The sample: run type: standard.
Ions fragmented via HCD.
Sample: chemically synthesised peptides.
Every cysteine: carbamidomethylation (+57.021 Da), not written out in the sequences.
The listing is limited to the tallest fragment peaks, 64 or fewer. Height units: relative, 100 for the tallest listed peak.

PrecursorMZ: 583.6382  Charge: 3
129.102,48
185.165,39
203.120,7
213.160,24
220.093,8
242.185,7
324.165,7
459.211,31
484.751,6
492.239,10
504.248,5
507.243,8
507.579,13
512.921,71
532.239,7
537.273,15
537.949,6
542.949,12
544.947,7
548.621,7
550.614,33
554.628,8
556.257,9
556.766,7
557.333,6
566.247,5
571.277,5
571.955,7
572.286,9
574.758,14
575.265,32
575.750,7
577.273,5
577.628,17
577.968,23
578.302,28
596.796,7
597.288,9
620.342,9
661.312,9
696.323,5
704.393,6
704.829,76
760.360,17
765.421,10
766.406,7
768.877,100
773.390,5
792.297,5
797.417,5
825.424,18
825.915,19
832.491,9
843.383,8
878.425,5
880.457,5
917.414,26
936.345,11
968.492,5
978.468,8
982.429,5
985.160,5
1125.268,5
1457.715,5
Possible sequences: {"VLKSEFKPCKPSQNS": "99%"}
Modified residues: only the fixed ones
Chemical formula: C76H125N21O24S
Explained intensity: 59%
Order not shown by the fragments: P8-K10, P11-Q13, N14-S15
Peak annotations:
m/z 185.165: a2
m/z 213.160: b2
m/z 220.093: y2
m/z 242.185: LK internal
m/z 459.211: y8^2
m/z 512.921: y13^3
m/z 532.239: y5
m/z 550.614: y14^3
m/z 557.333: b5
m/z 577.628: parent-H2O^3
m/z 577.968: parent-NH3^3
m/z 578.302: parent-NH3^3 M+1
m/z 596.796: y10^2
m/z 661.312: y11^2
m/z 696.323: y12-NH3^2
m/z 704.393: b6
m/z 704.829: y12^2
m/z 760.360: y13-NH3^2
m/z 768.877: y13^2
m/z 825.424: y14^2
m/z 832.491: b7
m/z 917.414: y8